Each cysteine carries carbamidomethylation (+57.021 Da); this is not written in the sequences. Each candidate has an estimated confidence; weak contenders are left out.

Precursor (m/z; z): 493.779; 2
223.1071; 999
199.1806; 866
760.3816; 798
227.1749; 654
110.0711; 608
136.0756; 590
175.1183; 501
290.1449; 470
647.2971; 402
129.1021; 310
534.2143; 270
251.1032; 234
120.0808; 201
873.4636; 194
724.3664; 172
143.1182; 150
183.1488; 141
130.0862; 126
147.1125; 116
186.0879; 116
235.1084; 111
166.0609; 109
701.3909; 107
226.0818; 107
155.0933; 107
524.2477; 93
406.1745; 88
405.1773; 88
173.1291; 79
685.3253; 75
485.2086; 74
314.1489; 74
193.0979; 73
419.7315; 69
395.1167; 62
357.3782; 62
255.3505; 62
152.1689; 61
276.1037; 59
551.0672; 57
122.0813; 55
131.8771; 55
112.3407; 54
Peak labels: [(175.12, "y1"), (290.14, "y2"), (534.21, "y4"), (647.30, "y5"), (760.38, "y6"), (873.46, "y7"), (227.17, "b2"), (199.18, "a2")]
Leading candidate: ILLIEDDR
How sure: 0.99
Lower-ranked matches: none
Calculated mass: 985.5444 Da; Explained intensity: 43%; Protein's organism: Cupriavidus metallidurans

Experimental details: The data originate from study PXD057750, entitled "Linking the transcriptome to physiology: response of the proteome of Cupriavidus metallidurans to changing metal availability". Species of origin: Cupriavidus metallidurans CH34. Conditions of this sample: medium: Tris-buffered mineral salt medium with sodium gluconate. The peptides result from digestion with trypsin. Instrument used: Orbitrap Exploris 480. Fragmentation used: HCD.